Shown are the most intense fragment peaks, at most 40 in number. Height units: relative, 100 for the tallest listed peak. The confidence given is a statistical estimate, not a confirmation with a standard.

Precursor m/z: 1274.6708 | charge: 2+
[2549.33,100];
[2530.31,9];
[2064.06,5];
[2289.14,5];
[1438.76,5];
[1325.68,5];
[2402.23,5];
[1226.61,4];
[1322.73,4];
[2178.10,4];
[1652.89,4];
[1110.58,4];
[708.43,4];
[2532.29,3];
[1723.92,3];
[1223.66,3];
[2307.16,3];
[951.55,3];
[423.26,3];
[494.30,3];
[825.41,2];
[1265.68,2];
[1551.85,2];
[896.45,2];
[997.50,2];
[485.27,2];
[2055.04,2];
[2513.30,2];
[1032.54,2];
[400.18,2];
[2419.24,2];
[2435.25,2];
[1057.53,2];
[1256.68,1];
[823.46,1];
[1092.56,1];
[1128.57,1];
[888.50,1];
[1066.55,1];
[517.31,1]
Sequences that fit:
1. IKENPNEATLLVC(+57.02)DKDTLAYLK (very strong, 99%)
PTMs: carbamidomethylation on C13; Molecular formula: C112H186N28O37S; Theoretical neutral mass: 2547.3254 Da; Error: +0.6 ppm; Intensity explained: 40%; Source protein: PDZ domain-containing protein (NEMVEDRAFT_v1g29735, A7S1S4); Residues: 63-84; Species: Nematostella vectensis; Observed mass: 2547.327 Da; Order not fixed by the main ion series: P5-E7, C13-D14, T17-L18
Fragment matches: y3+ at 423.26, b4+ at 485.27, y4+ at 494.30, y6+ at 708.43, y7+ at 823.46, b7+ at 825.41, b8+ at 896.45, y8+ at 951.55, b9+ at 997.50, y18++ at 1032.54, b10-H2O+ at 1092.56, b10+ at 1110.58, b11+ at 1223.66, y10+ at 1226.61, parent-H2O++ at 1265.68, b12+ at 1322.73, y11+ at 1325.68, y12+ at 1438.76, y13+ at 1551.85, y14+ at 1652.89, y15+ at 1723.92, b18+ at 2055.04, y18+ at 2064.06, y19+ at 2178.10, b20+ at 2289.14, y20+ at 2307.16, b21+ at 2402.23, y21+ at 2435.25

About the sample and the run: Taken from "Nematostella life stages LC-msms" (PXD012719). Sampled organism(s): Nematostella vectensis. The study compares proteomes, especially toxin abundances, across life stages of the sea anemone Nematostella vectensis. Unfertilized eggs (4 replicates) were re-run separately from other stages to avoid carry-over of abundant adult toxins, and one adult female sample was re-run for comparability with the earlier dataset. Protease for the digest: trypsin. Instrument of acquisition: Q Exactive. Fragment peaks have been charge-reduced to 1+ wherever their charge could be determined.